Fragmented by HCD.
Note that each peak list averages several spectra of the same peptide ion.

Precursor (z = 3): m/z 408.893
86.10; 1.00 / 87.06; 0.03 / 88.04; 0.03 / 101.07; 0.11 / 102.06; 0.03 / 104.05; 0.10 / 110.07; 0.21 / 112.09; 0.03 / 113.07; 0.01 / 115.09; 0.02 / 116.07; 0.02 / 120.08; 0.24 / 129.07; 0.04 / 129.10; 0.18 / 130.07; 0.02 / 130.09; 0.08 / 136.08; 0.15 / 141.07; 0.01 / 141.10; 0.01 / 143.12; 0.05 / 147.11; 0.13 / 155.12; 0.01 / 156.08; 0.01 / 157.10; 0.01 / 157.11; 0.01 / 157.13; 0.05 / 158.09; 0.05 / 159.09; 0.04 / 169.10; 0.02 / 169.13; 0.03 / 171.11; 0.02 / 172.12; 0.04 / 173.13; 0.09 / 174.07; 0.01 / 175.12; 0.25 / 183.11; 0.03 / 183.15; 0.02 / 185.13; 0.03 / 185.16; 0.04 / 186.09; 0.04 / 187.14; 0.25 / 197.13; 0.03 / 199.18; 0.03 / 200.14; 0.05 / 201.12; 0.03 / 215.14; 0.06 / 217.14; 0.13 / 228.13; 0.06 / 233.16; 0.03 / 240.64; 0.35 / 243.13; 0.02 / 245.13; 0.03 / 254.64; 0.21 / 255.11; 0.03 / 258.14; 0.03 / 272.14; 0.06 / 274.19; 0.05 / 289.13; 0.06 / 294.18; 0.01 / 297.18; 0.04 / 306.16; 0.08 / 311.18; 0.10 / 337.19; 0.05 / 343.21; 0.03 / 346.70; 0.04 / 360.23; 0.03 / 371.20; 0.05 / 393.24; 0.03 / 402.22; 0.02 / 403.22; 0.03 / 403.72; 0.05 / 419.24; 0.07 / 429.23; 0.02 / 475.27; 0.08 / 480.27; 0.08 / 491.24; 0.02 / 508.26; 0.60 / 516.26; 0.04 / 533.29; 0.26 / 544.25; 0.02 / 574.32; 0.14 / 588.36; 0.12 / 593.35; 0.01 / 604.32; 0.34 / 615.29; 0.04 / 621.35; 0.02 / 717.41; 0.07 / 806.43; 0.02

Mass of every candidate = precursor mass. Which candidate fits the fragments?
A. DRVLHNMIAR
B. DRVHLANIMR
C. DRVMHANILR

Best fit: B
b and y ions with a match: 6 for A, 15 for B and 3 for C.

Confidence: very strong, 99%
Fragment annotation:
* 86.10 = imm L/I
* 87.06 = imm N
* 88.04 = a_1
* 104.05 = imm M
* 110.07 = imm H
* 112.09 = imm R-NH3
* 157.11 = y_1-H2O
* 157.13 = int(LA-CO)
* 158.09 = y_1-NH3
* 175.12 = y_1
* 185.13 = int(LA)
* 186.09 = int(AN)
* 200.14 = int(NI-CO)
* 217.14 = int(IM-CO)
* 228.13 = int(NI)
* 245.13 = int(IM)
* 254.64 = b_4++
* 255.11 = b_2-NH3
* 272.14 = b_2
* 289.13 = y_2-NH3
* 306.16 = y_2
* 311.18 = b_5++
* 343.21 = a_3
* 346.70 = b_6++
* 371.20 = b_3
* 393.24 = int(RVH)
* 402.22 = y_3-NH3
* 403.72 = b_7++
* 419.24 = y_3
* 480.27 = a_4
* 491.24 = b_4-NH3
* 508.26 = b_4
* 516.26 = y_4-NH3
* 533.29 = y_4
* 593.35 = a_5
* 604.32 = y_5
* 621.35 = b_5
* 717.41 = y_6
* 806.43 = b_7